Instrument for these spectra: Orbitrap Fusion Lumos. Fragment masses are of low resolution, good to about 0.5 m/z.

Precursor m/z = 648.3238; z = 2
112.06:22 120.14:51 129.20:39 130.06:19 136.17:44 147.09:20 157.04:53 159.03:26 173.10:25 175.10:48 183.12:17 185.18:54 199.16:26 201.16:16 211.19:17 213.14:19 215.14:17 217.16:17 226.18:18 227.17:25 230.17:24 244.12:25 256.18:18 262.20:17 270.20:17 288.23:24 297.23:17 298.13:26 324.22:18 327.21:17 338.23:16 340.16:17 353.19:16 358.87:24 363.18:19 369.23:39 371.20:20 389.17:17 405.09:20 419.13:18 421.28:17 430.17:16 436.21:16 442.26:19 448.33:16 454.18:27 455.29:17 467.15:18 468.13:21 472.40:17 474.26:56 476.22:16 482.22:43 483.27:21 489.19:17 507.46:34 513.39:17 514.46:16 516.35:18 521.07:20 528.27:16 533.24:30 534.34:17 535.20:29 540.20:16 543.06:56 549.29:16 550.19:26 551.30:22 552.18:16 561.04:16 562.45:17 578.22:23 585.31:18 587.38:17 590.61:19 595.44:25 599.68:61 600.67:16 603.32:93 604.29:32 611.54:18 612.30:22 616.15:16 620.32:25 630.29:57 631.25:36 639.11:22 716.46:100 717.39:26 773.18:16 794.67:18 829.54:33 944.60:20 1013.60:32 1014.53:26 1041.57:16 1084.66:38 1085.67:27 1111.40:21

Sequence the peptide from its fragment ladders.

Converting the precursor at m/z 648.3238 (2+) to neutral mass gives 1294.633 Da.

Beginning at water plus a proton (19.018), read the y ions from the C-terminus:
y1 175.10: +156.08 = R
y2 288.23: +113.13 = L/I
y3 474.26: +186.03 = W
y4 603.32: +129.06 = E
y5 716.46: +113.14 = L/I
y6 829.54: +113.08 = L/I
y7 944.60: +115.06 = D
y ion 1111.40: +166.80 = residues left unassigned
Last y -> MH+ (whole peptide): 184.24 = possibly A + L/I, or P + S

We read the b series from the N-terminus, starting from a proton (1.007):
b2 185.18: +184.17 = possibly A + L/I, or P + S
b ion 467.15: +281.97 = residues left unassigned

Partial sequence: [184.17][166.80]DLLEWLR. Each L may be isoleucine.

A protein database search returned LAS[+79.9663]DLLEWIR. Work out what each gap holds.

184.17 Da is LA, whose residues add up to 184.121.
166.80 Da is S[+79.9663], whose residues add up to 166.998.
The whole peptide comes to 1294.632 Da, against 1294.633 measured.

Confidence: almost certain
Annotated peaks:
175.10  y1
288.23  y2
474.26  y3
603.32  y4
716.46  y5
358.87  y5++
829.54  y6
944.60  y7
1111.40  y8
185.18  b2
467.15  b4
270.20  y2-H2O
585.31  y4-H2O
1013.60  y8-H3PO4
507.46  y8-H3PO4++
1084.66  y9-H3PO4
543.06  y9-H3PO4++
369.23  b4-H3PO4
482.22  b5-H3PO4
595.44  b6-H3PO4
324.22  a3
157.04  a2 or y1-H2O
599.68  p-H3PO4++
159.03  Imm-W
604.29  y4 isotope
717.39  y5 isotope
1014.53  y8-H3PO4 isotope
1085.67  y9-H3PO4 isotope